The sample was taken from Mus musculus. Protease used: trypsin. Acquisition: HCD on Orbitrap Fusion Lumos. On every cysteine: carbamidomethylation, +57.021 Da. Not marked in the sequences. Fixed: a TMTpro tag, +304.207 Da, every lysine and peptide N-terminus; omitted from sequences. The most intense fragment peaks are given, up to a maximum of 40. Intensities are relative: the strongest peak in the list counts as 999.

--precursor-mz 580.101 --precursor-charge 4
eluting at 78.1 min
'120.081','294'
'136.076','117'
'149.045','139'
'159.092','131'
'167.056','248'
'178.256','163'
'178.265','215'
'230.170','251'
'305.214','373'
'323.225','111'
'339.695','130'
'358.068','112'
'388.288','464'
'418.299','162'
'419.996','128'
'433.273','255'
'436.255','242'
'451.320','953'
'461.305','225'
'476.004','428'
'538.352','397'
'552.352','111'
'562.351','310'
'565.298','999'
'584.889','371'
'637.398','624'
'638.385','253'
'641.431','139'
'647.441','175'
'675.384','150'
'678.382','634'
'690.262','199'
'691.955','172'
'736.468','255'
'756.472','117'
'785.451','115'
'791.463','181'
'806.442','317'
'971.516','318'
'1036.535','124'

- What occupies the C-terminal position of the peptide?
  Lysine, symbol K.

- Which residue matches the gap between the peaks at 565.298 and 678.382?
  For a gap of 113.084, the match is leucine or isoleucine (L/I), with residue mass 113.084.

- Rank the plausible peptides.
  MELQETIKVWK, probability 0.99

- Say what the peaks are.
  451.320 [y1], 637.398 [y2], 736.468 [y3], 584.889 [y4++], 641.431 [y5++], 691.955 [y6++], 756.472 [y7++], 436.255 [b1], 565.298 [b2], 678.382 [b3], 806.442 [b4], 1036.535 [b6], 791.463 [b8++], 647.441 [int. TIK], 159.092 [W immonium], 305.214 [cleaved tag]

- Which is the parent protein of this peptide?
  NADH dehydrogenase [ubiquinone] 1 alpha subcomplex subunit 6 (Ndufa6, Q9CQZ5), residues 91 to 101.